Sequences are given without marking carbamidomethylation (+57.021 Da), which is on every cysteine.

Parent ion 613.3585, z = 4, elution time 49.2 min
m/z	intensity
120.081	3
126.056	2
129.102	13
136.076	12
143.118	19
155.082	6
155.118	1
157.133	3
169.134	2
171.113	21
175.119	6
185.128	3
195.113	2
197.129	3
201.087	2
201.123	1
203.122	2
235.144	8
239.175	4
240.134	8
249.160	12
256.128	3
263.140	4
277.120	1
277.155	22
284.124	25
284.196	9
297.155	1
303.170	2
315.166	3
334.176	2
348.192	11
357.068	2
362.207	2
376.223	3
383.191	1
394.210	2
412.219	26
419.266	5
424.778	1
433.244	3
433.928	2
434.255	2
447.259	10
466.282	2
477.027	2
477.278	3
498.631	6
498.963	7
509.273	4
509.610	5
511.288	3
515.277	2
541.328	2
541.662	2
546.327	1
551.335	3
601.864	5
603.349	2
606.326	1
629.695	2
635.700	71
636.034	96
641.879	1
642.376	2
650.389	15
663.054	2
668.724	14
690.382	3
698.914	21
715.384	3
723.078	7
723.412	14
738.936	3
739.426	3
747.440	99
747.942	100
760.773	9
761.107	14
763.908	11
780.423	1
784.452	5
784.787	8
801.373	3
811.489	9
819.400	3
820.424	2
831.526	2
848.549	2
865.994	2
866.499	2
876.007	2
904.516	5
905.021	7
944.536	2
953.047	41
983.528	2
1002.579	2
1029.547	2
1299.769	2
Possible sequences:
  VAIYVPGEKPPPPWAPPRLPLR (confidence 99%)
Error: +2.1 ppm
Taxon: Homo sapiens
Residues the ladder does not order: P13-A15, P16-L21
Annotation:
175.12,y1
848.55,y7
424.78,y7 2+
601.86,y10 2+
1299.77,y11
650.39,y11 2+
433.93,y11 3+
698.91,y12 2+
466.28,y12 3+
747.44,y13 2+
498.63,y13 3+
811.49,y14 2+
541.33,y14 3+
876.01,y15 2+
904.52,y16 2+
603.35,y16 3+
953.05,y17 2+
635.70,y17 3+
1002.58,y18 2+
668.72,y18 3+
723.08,y19 3+
760.77,y20 3+
784.45,y21 3+
171.11,b2
284.20,b3
447.26,b4
546.33,b5
831.53,y7-NH3
641.88,y11-NH3 2+
944.54,y17-NH3 2+
143.12,a2
419.27,a4
155.08,int PG
157.13,int AI-CO
169.13,int VP-CO
185.13,int AI
195.11,int PP
197.13,int VP
235.14,int YV-CO
249.16,int IY-CO
263.14,int YV
277.16,int IY
284.12,int PGE
297.16,int GEK-H2O
315.17,int GEK
348.19,int AIY
376.22,int IYV
383.19,int VPGE
412.22,int PGEK
509.27,int PGEKP
606.33,int PGEKPP
136.08,Y immonium
498.96,y13 3+ isotope
541.66,y14 3+ isotope
636.03,y17 3+ isotope
642.38,y11-NH3 2+ isotope
723.41,y19 3+ isotope
747.94,y13 2+ isotope
761.11,y20 3+ isotope
784.79,y21 3+ isotope
905.02,y16 2+ isotope

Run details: The specimen is from Homo sapiens. Digestion of the proteins employed trypsin. Which fragmentation method? HCD.